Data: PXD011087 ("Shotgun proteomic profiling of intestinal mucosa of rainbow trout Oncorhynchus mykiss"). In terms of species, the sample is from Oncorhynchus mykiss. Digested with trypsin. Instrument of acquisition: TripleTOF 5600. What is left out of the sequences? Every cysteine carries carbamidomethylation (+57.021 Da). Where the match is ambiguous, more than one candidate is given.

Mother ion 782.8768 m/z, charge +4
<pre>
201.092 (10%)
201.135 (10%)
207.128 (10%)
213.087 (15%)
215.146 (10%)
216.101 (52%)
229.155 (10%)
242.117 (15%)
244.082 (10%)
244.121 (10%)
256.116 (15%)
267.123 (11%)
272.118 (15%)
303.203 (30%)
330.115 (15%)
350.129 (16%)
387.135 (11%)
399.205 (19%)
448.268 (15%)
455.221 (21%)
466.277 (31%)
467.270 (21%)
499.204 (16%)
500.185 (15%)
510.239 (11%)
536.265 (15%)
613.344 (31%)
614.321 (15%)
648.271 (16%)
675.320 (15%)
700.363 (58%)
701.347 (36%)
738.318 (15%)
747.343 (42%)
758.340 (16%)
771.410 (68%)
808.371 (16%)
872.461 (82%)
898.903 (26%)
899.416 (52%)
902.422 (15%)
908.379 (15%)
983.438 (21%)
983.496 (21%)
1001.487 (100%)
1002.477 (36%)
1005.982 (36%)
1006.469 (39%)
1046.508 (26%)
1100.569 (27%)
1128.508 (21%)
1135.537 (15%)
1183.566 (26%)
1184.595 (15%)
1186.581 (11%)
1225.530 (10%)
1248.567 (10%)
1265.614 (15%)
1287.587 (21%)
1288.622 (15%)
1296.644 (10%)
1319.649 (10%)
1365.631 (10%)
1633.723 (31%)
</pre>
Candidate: NTMTSEVLHDHVEASYITVETASFYGVK [probable, 90%]
Monoisotopic mass: 3127.4808 Da; Bonds covered: 12 of 27; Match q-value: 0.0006; Residues whose order the peaks leave open: N1-T2, M3-V7, L8-D10, H11-E13, A14-T18, G26-K28
Assigned peaks: 303.203 -> y3 | 466.277 -> y4 | 613.344 -> y5 | 700.363 -> y6 | 771.410 -> y7 | 872.461 -> y8 | 1001.487 -> y9 | 1100.569 -> y10 | 1183.566 -> y21++ | 216.101 -> b2 | 1128.508 -> b10 | 747.343 -> b13++ | 229.155 -> y2-NH3 | 983.496 -> y9-H2O | 1184.595 -> y11-NH3 | 1288.622 -> y23-H2O++ | 330.115 -> b3-NH3 | 738.318 -> b13-H2O++ | 1633.723 -> b15-H2O | 898.903 -> b16-H2O++ | 1005.982 -> b18-H2O++ | 1006.469 -> b18-NH3++